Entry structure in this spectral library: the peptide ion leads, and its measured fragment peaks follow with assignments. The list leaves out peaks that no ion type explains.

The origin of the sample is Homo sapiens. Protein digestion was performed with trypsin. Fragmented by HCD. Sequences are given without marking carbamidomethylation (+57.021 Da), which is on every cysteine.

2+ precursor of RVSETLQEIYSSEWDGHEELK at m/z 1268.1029
-----
1259.598=100.0 = parent-NH3^2
712.359=97.1 = y6
1824.844=74.4 = b15 M+1
1195.554=70.5 = b20^2 M+1
1823.838=49.6 = b15
1074.485=38.5 = b18^2 M+1
1138.511=37.8 = b19^2
1259.114=36.7 = parent-H2O^2
1056.564=31.0 = b9
1195.056=29.8 = b20^2
943.482=22.9 = b8
1219.636=22.5 = b10
518.279=22.2 = y4
1523.746=21.7 = b13 M+1
1073.983=19.0 = b18^2
1522.744=18.9 = b13
1480.645=15.8 = y12 M+1
814.440=13.0 = b7
1316.566=12.6 = y11
1130.004=12.6 = b19-NH3^2
827.388=12.4 = y7
1479.635=12.1 = y12
472.251=12.0 = b4
1013.467=9.9 = y8
686.386=9.9 = b6
1186.545=9.8 = b20-NH3^2
1009.467=9.7 = b17^2
453.170=9.7 = internal-GHEE
1306.658=8.8 = b11
1708.809=5.6 = b14
1592.705=5.6 = y13
371.227=5.1 = y3-H2O
995.456=4.9 = y8-H2O
655.341=4.5 = y5
1142.509=4.3 = y9
2063.942=4.1 = y17
389.239=3.9 = y3
694.347=3.7 = y6-H2O
324.130=3.5 = internal-GHE
1462.603=3.4 = y12-NH3
110.071=3.2 = imm H
260.196=2.9 = y2
195.087=2.7 = internal-GH
658.391=2.5 = a6
129.102=2.2 = y1-H2O
-----
Reliability: high

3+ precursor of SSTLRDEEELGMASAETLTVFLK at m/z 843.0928
-----
1217.554=100.0 = b11
1047.453=65.1 = b9
104.053=56.8 = imm M
1021.593=47.2 = y9
1108.621=45.9 = y10
147.112=42.4 = y1
609.282=40.7 = b11^2
821.504=37.5 = y7
950.551=36.3 = y8
407.265=35.6 = y3
1179.656=31.1 = y11
1160.534=27.2 = b10
120.081=15.1 = imm F
607.379=12.7 = y5
600.281=12.0 = b11-H2O^2
506.330=10.3 = y4
130.086=10.2 = y1-NH3
1419.632=10.2 = b13
789.374=10.1 = b7
247.143=9.7 = internal-VF
524.230=9.7 = b9^2
129.102=7.9 = y1-H2O
159.077=7.4 = internal-AS
201.123=7.1 = internal-TV
260.196=7.1 = y2
189.087=6.9 = internal-ST
258.110=6.3 = b3-H2O
-----
Reliability: high